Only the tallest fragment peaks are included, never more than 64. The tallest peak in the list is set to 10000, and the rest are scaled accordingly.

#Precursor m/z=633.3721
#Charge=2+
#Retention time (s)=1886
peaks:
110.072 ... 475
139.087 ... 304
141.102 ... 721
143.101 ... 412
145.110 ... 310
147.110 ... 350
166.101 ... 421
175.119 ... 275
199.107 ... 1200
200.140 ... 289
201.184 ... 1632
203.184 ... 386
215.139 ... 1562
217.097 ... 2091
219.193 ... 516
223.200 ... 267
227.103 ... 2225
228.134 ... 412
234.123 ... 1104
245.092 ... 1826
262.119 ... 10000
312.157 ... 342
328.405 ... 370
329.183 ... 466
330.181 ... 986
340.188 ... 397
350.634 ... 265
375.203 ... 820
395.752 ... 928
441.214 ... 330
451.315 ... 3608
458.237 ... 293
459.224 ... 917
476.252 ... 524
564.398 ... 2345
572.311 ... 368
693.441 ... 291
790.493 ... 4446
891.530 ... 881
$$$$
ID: FNITPEIK[iTRAQ8plex] [near certain]
Monoisotopic mass: 1264.7334 Da
Precursor mass error: -3.0 ppm
Backbone bonds with an ion: 6 of 7
Order not shown by the fragments: F1-N2
Ion assignments:
  199.11 internal TP
  200.14 internal NI-CO
  215.14 internal IT
  227.10 internal PE
  228.13 internal NI
  234.12 a2
  245.09 b2-NH3
  262.12 b2
  340.19 internal PEI
  375.20 b3
  395.75 y4++
  451.32 y1
  458.24 b4-H2O
  459.22 b4-NH3
  476.25 b4
  564.40 y2
  693.44 y3
  790.49 y4
  891.53 y5

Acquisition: Proteins were digested with trypsin. For these measurements the instrument was Q Exactive.